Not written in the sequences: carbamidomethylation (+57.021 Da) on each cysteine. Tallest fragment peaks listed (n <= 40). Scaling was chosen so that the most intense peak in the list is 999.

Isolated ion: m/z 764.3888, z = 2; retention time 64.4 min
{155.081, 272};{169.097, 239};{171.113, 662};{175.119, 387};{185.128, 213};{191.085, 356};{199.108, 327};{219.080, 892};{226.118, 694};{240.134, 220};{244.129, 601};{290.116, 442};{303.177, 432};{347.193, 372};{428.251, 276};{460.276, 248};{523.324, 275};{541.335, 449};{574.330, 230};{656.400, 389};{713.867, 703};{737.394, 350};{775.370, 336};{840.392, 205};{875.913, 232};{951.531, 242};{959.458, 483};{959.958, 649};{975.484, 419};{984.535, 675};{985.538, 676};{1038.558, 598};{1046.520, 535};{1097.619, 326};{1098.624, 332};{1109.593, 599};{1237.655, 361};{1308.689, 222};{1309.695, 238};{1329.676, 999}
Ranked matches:
- TPPSVASIATQGDGAR, 0.90
PTMs: none | Elemental formula: C63H106N20O24 | Theoretical neutral mass: 1526.7689 Da | Intensity explained: 28% | Bond coverage: 7 of 15 | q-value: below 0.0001 | Source protein: Methyltransferase (SPO0641, Q5LVQ9) | Protein positions: 4-19 | Residues whose order the peaks leave open: P3-V5, S7-I8, A9-D13, G14-A15
Marked peaks:
| m/z | ion |
|---|---|
| 171.113 | a2 |
| 175.119 | y1 |
| 199.108 | b2 |
| 303.177 | y3 |
| 713.867 | y15^2 |
| 775.370 | y8 |
| 975.484 | y10 |
| 1046.520 | y11 |
| 1329.676 | y14 |
Probable second peptide in the scan: IADKLGAEAPVIAEK (2+, m/z 762.93): b2 185.128, y3 347.193, b4 428.251, y4 460.276, b5 541.335, y6 656.400, y10 984.535, y11 1097.619

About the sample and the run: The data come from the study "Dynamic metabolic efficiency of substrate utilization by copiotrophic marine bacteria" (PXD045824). Species listed for the study: Alteromonas macleodii and Ruegeria pomeroyi DSS-3. Experimental condition: strain: DSS-3; material: cells; medium: glucose + acetate. Protein digestion was performed with trypsin. Instrument = Orbitrap Fusion.